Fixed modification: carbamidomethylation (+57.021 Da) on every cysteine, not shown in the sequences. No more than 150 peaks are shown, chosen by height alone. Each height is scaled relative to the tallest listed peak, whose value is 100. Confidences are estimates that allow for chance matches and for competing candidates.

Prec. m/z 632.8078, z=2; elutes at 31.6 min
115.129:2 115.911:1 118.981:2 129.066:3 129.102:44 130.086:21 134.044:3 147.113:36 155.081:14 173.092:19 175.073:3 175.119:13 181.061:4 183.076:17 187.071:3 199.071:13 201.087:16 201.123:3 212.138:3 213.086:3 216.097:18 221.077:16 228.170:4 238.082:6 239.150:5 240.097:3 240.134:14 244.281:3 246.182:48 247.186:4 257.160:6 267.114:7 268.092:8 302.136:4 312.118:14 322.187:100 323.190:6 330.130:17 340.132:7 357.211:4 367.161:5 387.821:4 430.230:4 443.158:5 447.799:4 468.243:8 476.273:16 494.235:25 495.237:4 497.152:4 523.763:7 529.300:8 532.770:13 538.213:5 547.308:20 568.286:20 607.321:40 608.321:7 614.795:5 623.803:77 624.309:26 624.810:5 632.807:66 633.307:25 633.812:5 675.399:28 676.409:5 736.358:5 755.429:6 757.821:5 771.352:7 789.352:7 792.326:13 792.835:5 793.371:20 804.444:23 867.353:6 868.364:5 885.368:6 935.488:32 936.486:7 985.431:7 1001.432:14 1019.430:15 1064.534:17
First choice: EAEMEKATEVK
Match confidence: almost certain
Error: -0.5 ppm; From protein: CapZ-interacting protein (RCSD1, Q6JBY9); Residues: 308-318; Species: Homo sapiens; Neutral mass: 1263.601 Da; Order taken from the database: T8-E9
What each peak is:
129.102	y1-H2O
130.086	y1-NH3
147.113	y1
173.092	a2
183.076	b2-H2O
201.087	b2
228.170	y2-H2O
246.182	y2
247.186	y2 isotope
302.136	a3
312.118	b3-H2O
330.130	b3
357.211	y3-H2O
430.230	internal-EKAT
443.158	b4-H2O
468.243	y8 2+
476.273	y4
523.763	y9-H2O 2+
529.300	y5-H2O
532.770	y9 2+
547.308	y5
568.286	y10 2+
623.803	parent-H2O 2+
624.309	parent-H2O 2+ isotope
624.810	parent-H2O 2+ 2nd isotope
632.807	parent 2+
633.307	parent 2+ isotope
633.812	parent 2+ 2nd isotope
675.399	y6
789.352	b7
804.444	y7
935.488	y8
936.486	y8 isotope
1001.432	b9-H2O
1019.430	b9
1064.534	y9

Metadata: Sample species: Homo sapiens. Fragmentation technique: HCD.